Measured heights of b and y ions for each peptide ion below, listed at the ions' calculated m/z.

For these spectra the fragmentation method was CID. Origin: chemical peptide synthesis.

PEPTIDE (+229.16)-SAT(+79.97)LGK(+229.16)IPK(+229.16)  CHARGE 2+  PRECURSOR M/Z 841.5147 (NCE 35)
317.202 -> 2 <b1>; 376.276 -> 15 <y1>; 388.239 -> 5 <b2>; 472.339 -> 16 <y4^2>; 473.328 -> 100 <y2>
500.850 -> 3 <y5^2>; 548.812 -> 2 <b6^2>; 557.392 -> 12 <y6^2>; 569.253 -> 2 <b3>; 586.413 -> 18 <y3>
605.354 -> 5 <b7^2>; 653.880 -> 4 <b8^2>; 682.337 -> 3 <b4>; 739.359 -> 8 <b5>; 943.670 -> 7 <y4>
1000.692 -> 30 <y5>; 1096.617 -> 17 <b6>; 1113.776 -> 53 <y6>; 1209.701 -> 58 <b7>; 1365.827 -> 2 <y8>

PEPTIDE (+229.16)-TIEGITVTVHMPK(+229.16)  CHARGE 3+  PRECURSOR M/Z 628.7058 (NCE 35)
331.218 -> 1 <b1>; 371.218 -> 9 <y4^2>; 376.276 -> 14 <y1>; 420.752 -> 2 <y5^2>; 444.302 -> 2 <b2>
471.276 -> 4 <y6^2>; 473.328 -> 100 <y2>; 520.810 -> 1 <y7^2>; 571.334 -> 4 <y8^2>; 573.345 -> 4 <b3>
604.369 -> 29 <y3>; 640.874 -> 64 <b10^2>; 656.386 -> 3 <y10^2>; 706.394 -> 36 <b11^2>; 720.908 -> 1 <y11^2>
741.428 -> 26 <y4>; 743.450 -> 14 <b5>; 754.921 -> 2 <b12^2>; 777.450 -> 2 <y12^2>; 840.496 -> 3 <y5>
844.498 -> 7 <b6>; 941.544 -> 2 <y6>; 943.566 -> 5 <b7>; 1044.614 -> 5 <b8>; 1143.682 -> 9 <b9>

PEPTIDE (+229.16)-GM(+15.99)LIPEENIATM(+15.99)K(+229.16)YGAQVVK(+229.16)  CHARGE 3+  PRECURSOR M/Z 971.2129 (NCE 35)
376.276 -> 25 <y1>; 547.311 -> 12 <b3>; 660.395 -> 50 <b4>; 830.530 -> 12 <y6>; 892.031 -> 12 <y12^2>
949.053 -> 62 <y13^2>; 1126.622 -> 100 <y16^2>; 1268.681 -> 38 <b19^2>; 1313.697 -> 12 <b10>

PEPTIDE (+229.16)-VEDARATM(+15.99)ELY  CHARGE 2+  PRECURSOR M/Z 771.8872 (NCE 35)
458.281 -> 7 <b2>; 573.308 -> 100 <b3>; 624.808 -> 13 <b9^2>; 681.350 -> 40 <b10^2>; 970.466 -> 53 <y8>
972.531 -> 7 <b7>

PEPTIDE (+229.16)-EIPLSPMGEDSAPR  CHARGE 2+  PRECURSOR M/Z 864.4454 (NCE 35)
272.172 -> 2 <y2>; 343.209 -> 5 <y3>; 359.213 -> 42 <b1>; 430.241 -> 31 <y4>; 431.690 -> 4 <y8^2>
472.297 -> 41 <b2>; 480.216 -> 1 <y9^2>; 523.732 -> 2 <y10^2>; 545.268 -> 7 <y5>; 569.350 -> 3 <b3>
580.274 -> 2 <y11^2>; 628.801 -> 2 <y12^2>; 674.310 -> 2 <y6>; 682.434 -> 9 <b4>; 685.343 -> 7 <y13^2>
731.332 -> 5 <y7>; 769.466 -> 21 <b5>; 959.425 -> 19 <y9>; 997.559 -> 3 <b7>; 1046.457 -> 10 <y10>
1054.580 -> 2 <b8>; 1159.541 -> 5 <y11>; 1183.623 -> 8 <b9>; 1256.594 -> 100 <y12>; 1298.650 -> 26 <b10>
1369.678 -> 15 <y13>; 1385.682 -> 7 <b11>; 1456.719 -> 6 <b12>; 1553.772 -> 3 <b13>

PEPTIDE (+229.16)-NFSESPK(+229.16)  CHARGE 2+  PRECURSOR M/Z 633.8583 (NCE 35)
344.213 -> 49 <b1>; 345.205 -> 9 <y4^2>; 376.276 -> 70 <y1>; 388.721 -> 18 <y5^2>; 462.255 -> 5 <y6^2>
473.328 -> 100 <y2>; 491.282 -> 44 <b2>; 560.361 -> 82 <y3>; 578.314 -> 42 <b3>; 689.403 -> 35 <y4>
707.356 -> 88 <b4>; 776.435 -> 77 <y5>; 794.388 -> 71 <b5>; 891.441 -> 9 <b6>; 923.504 -> 52 <y6>

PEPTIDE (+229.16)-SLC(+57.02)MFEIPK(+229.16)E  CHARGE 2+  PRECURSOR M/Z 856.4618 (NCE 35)
317.202 -> 6 <b1>; 430.286 -> 8 <b2>; 505.318 -> 4 <y2>; 590.317 -> 16 <b3>; 602.371 -> 100 <y3>
715.455 -> 28 <y4>; 721.357 -> 16 <b4>; 782.935 -> 37 <b9^2>; 844.498 -> 7 <y5>; 868.426 -> 12 <b5>
991.566 -> 15 <y6>; 997.468 -> 63 <b6>; 1110.552 -> 65 <b7>; 1122.607 -> 10 <y7>; 1282.637 -> 10 <y8>
1395.721 -> 5 <y9>